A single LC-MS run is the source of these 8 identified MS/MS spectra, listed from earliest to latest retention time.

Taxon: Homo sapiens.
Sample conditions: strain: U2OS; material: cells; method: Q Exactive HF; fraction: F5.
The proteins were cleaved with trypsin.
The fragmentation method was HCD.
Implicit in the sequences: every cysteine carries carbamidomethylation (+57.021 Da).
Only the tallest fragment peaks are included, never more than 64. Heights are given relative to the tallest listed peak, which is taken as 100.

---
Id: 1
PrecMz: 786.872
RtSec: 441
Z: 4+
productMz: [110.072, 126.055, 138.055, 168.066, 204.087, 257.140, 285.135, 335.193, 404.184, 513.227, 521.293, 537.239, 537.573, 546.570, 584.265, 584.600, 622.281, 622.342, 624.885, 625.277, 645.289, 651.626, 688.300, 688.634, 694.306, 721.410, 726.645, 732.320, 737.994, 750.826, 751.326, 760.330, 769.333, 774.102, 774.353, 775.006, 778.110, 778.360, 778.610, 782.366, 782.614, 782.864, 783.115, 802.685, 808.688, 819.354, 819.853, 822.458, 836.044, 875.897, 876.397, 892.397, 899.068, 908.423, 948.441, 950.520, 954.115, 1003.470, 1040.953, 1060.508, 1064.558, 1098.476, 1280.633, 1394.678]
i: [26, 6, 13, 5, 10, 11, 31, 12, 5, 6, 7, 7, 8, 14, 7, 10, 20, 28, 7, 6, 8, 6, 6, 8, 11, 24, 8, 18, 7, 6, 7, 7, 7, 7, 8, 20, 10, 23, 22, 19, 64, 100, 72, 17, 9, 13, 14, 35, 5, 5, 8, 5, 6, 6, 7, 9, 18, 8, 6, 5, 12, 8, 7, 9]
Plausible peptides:
- HFHSHNHQHSHNHLNSENQTVTSVSTK (prob. 99%)
Protein match: Zinc transporter ZIP10 (SLC39A10, Q9ULF5)
Ions assigned: immonium H = 110.072 | a2 = 257.140 | b2 = 285.135 | y3 = 335.193 | b3-H2O = 404.184 | b8^2+ = 513.227 | y5 = 521.293 | b13^3+ = 546.570 | b14^3+ = 584.265 | b14^3+ isotope = 584.600 | b15^3+ = 622.281 | y6 = 622.342 | b10^2+ = 625.277 | b17^3+ = 694.306 | y7 = 721.410 | b18^3+ = 732.320 | b12^2+ = 750.826 | b12^2+ isotope = 751.326 | b6 = 760.330 | b19^3+ = 775.006 | parent-H2O^4+ = 782.366 | parent-NH3^4+ = 782.614 | parent-NH3^4+ isotope = 782.864 | parent-NH3^4+ 2nd isotope = 783.115 | b20^3+ = 808.688 | b13^2+ = 819.354 | b13^2+ isotope = 819.853 | y8 = 822.458 | b14^2+ = 875.897 | b14^2+ isotope = 876.397 | y24^3+ = 908.423 | y9 = 950.520 | y25^3+ = 954.115 | b17^2+ = 1040.953 | y19^2+ = 1060.508 | y10 = 1064.558 | y12 = 1280.633 | y13 = 1394.678

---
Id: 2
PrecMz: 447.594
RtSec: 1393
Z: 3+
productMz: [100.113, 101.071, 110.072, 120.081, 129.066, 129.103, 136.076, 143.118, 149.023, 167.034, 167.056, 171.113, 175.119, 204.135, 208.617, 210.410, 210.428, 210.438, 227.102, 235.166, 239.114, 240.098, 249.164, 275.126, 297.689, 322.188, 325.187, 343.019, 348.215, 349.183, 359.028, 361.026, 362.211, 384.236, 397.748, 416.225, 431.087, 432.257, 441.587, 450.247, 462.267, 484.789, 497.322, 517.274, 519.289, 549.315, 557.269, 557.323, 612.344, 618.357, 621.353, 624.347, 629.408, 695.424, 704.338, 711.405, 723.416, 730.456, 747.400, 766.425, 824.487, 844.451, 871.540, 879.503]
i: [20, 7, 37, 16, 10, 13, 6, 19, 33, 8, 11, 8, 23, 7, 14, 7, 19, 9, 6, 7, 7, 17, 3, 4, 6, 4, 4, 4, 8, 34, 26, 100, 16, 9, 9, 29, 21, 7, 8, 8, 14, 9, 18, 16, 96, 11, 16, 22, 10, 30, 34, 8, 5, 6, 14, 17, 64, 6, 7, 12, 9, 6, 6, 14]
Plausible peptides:
- VQRIPEVGLSSR (prob. 99%)
Protein match: Peptide chain release factor 1, mitochondrial (MTRF1, O75570)
Ions assigned: immonium Q = 101.071 | y1 = 175.119 | b4^2+ = 249.164 | b5^2+ = 297.689 | y3 = 349.183 | b6^2+ = 362.211 | b3 = 384.236 | parent-H2O^3+ = 441.587 | y4 = 462.267 | b4 = 497.322 | y5 = 519.289 | y10^2+ = 557.323 | y11-H2O^2+ = 612.344 | y6 = 618.357 | y11^2+ = 621.353 | a6 = 695.424 | b6 = 723.416 | y7 = 747.400 | y8 = 844.451 | b8 = 879.503

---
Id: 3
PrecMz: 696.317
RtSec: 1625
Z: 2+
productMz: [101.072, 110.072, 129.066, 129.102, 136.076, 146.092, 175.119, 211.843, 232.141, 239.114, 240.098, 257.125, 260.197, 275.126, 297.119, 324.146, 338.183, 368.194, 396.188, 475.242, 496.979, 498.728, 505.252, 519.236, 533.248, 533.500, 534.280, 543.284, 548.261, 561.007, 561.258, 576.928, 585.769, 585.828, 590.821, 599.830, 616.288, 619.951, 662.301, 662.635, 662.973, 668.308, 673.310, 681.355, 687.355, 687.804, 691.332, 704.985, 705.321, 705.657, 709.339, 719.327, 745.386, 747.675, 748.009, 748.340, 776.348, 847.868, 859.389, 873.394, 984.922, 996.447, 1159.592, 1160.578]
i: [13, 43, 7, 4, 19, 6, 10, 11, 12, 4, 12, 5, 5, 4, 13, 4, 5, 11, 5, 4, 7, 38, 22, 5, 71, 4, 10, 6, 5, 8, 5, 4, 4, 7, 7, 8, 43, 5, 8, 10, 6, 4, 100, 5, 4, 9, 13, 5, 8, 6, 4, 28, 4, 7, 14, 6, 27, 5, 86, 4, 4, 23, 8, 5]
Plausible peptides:
- [Gln->pyro-Glu]-QANVHWGPPCSR (prob. 99%)
Protein match: G patch domain-containing protein 2-like (GPATCH2L, Q9NWQ4)
Ions assigned: immonium Q = 101.072 | immonium H = 110.072 | y1 = 175.119 | b3 = 297.119 | int HW = 324.146 | a4 = 368.194 | b4 = 396.188 | y8^2+ = 498.728 | a5 = 505.252 | y4 = 519.236 | b5 = 533.248 | y9^2+ = 548.261 | y5 = 616.288 | y6 = 673.310 | parent-NH3^2+ = 687.804 | a6 = 691.332 | b6 = 719.327 | b7 = 776.348 | y7 = 859.389 | b8 = 873.394 | y8 = 996.447

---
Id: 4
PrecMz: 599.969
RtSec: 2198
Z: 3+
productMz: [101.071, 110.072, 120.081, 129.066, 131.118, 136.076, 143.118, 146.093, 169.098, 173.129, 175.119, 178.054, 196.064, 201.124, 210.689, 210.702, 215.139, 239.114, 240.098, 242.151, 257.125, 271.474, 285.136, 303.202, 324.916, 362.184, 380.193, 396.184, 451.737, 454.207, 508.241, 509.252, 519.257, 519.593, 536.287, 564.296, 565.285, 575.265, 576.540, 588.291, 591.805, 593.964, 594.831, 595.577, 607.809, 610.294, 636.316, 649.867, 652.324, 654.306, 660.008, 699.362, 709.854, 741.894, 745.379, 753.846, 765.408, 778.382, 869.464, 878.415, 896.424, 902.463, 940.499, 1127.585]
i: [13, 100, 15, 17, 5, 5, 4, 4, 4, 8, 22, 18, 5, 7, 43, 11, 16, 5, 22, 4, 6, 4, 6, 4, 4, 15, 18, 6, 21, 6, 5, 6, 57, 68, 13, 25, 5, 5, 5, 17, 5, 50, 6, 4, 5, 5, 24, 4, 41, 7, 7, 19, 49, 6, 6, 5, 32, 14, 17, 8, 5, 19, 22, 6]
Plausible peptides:
- EIHFGSPQHLCFAVR (prob. 99%)
Protein match: Polypeptide N-acetylgalactosaminyltransferase 15 (GALNT15, Q8N3T1)
Ions assigned: immonium Q = 101.071 | immonium H = 110.072 | immonium F = 120.081 | y1 = 175.119 | a2 = 215.139 | int HF = 285.136 | b3-H2O = 362.184 | b3 = 380.193 | y7^2+ = 451.737 | b9-H2O^2+ = 508.241 | b4-H2O = 509.252 | y13^3+ = 519.257 | y13^3+ isotope = 519.593 | y9^2+ = 564.296 | parent-H2O^3+ = 593.964 | y10^2+ = 607.809 | y11^2+ = 636.316 | y5 = 652.324 | y12^2+ = 709.854 | b13-H2O^2+ = 753.846 | y6 = 765.408 | y13^2+ = 778.382 | b8-H2O = 878.415 | b8 = 896.424 | y7 = 902.463 | y9 = 1127.585

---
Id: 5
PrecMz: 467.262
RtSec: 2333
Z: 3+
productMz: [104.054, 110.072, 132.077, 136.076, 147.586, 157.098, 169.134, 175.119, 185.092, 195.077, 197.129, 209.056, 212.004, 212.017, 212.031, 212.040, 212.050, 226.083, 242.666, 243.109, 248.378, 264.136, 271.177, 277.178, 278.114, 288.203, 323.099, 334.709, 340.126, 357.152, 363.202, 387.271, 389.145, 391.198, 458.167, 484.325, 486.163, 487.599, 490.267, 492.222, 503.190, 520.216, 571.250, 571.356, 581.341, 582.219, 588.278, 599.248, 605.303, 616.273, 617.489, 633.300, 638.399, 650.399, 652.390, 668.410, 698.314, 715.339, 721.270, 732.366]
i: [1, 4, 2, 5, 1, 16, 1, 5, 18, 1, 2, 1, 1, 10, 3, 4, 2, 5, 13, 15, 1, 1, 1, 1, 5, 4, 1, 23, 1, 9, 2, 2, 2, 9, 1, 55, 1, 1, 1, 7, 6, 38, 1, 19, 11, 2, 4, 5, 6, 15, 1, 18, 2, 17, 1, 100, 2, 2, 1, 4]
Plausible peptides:
- NQNYLVPSPVLR (prob. 99%)
Protein match: Zinc finger protein 639 (ZNF639, Q9UID6)
Ions assigned: immonium Y = 136.076 | int PS-CO = 157.098 | int VP-CO = 169.134 | y1 = 175.119 | int PS = 185.092 | int VP = 197.129 | b2-NH3 = 226.083 | y4^2+ = 242.666 | b2 = 243.109 | y2-NH3 = 271.177 | y5-H2O^2+ = 277.178 | int NY = 278.114 | y2 = 288.203 | y6^2+ = 334.709 | b3-NH3 = 340.126 | b3 = 357.152 | y3 = 387.271 | int NYL = 391.198 | y4 = 484.325 | int NYLV = 490.267 | a4 = 492.222 | b4-NH3 = 503.190 | b4 = 520.216 | y5 = 571.356 | a5 = 605.303 | b5-NH3 = 616.273 | b5 = 633.300 | y6-H2O = 650.399 | y6 = 668.410 | b6-NH3 = 715.339 | b6 = 732.366

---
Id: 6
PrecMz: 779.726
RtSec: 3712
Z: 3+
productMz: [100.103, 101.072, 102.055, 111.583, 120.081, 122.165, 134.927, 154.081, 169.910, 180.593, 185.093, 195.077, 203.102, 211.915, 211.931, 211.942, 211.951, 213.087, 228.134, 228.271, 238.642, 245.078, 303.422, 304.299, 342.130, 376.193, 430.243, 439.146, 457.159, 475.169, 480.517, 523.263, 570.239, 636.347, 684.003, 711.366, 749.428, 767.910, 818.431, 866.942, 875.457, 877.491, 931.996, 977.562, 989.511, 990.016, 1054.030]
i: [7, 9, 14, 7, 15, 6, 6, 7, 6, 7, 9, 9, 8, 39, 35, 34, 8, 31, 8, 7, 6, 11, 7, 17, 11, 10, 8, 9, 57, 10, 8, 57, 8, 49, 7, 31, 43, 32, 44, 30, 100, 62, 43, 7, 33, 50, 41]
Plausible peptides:
- ETEDINTLRECVQILFNSR (prob. 99%)
Protein match: General transcription factor II-I repeat domain-containing protein 1 (GTF2IRD1, Q9UHL9)
Ions assigned: immonium Q = 101.072 | a1 = 102.055 | immonium F = 120.081 | a2 = 203.102 | b2-H2O = 213.087 | int IN = 228.134 | int ED = 245.078 | b3-H2O = 342.130 | y3 = 376.193 | y7-H2O^2+ = 430.243 | b4-H2O = 457.159 | b4 = 475.169 | y4 = 523.263 | b5-H2O = 570.239 | y5 = 636.347 | y11^2+ = 711.366 | y6 = 749.428 | y12^2+ = 767.910 | y13^2+ = 818.431 | y14-NH3^2+ = 866.942 | y14^2+ = 875.457 | y7 = 877.491 | y15^2+ = 931.996 | y16^2+ = 989.511 | y16^2+ isotope = 990.016 | y17^2+ = 1054.030

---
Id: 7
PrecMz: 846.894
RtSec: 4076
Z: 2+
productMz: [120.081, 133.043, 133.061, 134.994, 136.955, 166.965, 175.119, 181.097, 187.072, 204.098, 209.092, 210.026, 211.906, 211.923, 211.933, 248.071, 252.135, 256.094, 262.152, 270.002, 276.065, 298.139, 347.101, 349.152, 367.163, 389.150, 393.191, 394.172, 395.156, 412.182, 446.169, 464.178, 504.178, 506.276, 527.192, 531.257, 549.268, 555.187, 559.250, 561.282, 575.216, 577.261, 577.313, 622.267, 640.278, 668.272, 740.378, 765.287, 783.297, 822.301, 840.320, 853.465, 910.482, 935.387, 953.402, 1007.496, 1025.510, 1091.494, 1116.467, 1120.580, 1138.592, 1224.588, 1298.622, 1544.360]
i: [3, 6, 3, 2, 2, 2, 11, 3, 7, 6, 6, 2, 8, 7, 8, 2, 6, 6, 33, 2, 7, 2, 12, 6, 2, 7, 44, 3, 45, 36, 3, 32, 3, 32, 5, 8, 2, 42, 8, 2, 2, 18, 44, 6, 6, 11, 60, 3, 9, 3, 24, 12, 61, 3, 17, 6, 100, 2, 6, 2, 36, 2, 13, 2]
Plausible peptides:
- [Gln->pyro-Glu]-QPADCLDGLYALMSR (prob. 99%)
Protein match: Tyrosine-protein kinase receptor UFO (AXL, P30530)
Ions assigned: immonium C(cam) = 133.043 | y1 = 175.119 | a2 = 181.097 | int AD = 187.072 | b2 = 209.092 | int DC-CO = 248.071 | a3 = 252.135 | y2 = 262.152 | int DC = 276.065 | int ADC = 347.101 | a4 = 367.163 | int DCL = 389.150 | y3 = 393.191 | b4 = 395.156 | int CLDG = 446.169 | int DCLD = 504.178 | y4 = 506.276 | a5 = 527.192 | b5 = 555.187 | y10-NH3^2+ = 561.282 | y5 = 577.313 | a6 = 640.278 | b6 = 668.272 | y6 = 740.378 | b7-H2O = 765.287 | b7 = 783.297 | b8 = 840.320 | y7 = 853.465 | y8 = 910.482 | b9-H2O = 935.387 | b9 = 953.402 | y9-H2O = 1007.496 | y9 = 1025.510 | b10 = 1116.467 | y10-H2O = 1120.580 | y10 = 1138.592 | y11 = 1298.622

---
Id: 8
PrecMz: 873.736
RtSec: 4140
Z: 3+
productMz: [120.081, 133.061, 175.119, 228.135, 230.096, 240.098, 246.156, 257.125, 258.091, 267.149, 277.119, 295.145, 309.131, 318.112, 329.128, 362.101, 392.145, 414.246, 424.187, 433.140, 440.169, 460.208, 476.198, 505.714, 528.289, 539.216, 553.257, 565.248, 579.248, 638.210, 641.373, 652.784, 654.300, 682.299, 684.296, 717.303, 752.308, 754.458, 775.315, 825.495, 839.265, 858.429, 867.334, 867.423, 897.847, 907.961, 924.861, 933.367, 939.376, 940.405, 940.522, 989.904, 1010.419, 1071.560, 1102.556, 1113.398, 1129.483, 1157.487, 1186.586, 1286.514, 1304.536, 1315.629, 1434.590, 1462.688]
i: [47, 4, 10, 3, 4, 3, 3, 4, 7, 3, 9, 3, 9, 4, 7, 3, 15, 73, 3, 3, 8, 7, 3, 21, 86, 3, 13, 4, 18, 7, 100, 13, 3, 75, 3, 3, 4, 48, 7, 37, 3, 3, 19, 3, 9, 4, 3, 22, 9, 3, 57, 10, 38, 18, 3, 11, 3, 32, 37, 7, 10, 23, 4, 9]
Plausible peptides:
- NGHMLEPCAFFEDMDALLNPAAR (prob. 99%)
Protein match: Zinc finger protein with KRAB and SCAN domains 2 (ZKSCAN2, Q63HK3)
Ions assigned: immonium F = 120.081 | y1 = 175.119 | int LN = 228.135 | int PC-CO = 230.096 | y2 = 246.156 | int PC = 258.091 | int FF-CO = 267.149 | int FE = 277.119 | int FF = 295.145 | b3 = 309.131 | int MDA = 318.112 | int PCA = 329.128 | int DMD = 362.101 | int FED = 392.145 | y4 = 414.246 | int FFE = 424.187 | int DMDA = 433.140 | b4 = 440.169 | int PCAF = 476.198 | b9^2+ = 505.714 | y5 = 528.289 | int FFED = 539.216 | b5 = 553.257 | b10^2+ = 579.248 | y6 = 641.373 | b11^2+ = 652.784 | a6 = 654.300 | b6 = 682.299 | b12^2+ = 717.303 | int PCAFFE = 752.308 | y7 = 754.458 | y8 = 825.495 | b15^2+ = 897.847 | b16-NH3^2+ = 924.861 | b16^2+ = 933.367 | b8 = 939.376 | y9 = 940.522 | b17^2+ = 989.904 | b9 = 1010.419 | y10 = 1071.560 | b10 = 1157.487 | y11 = 1186.586 | y12 = 1315.629 | y13 = 1462.688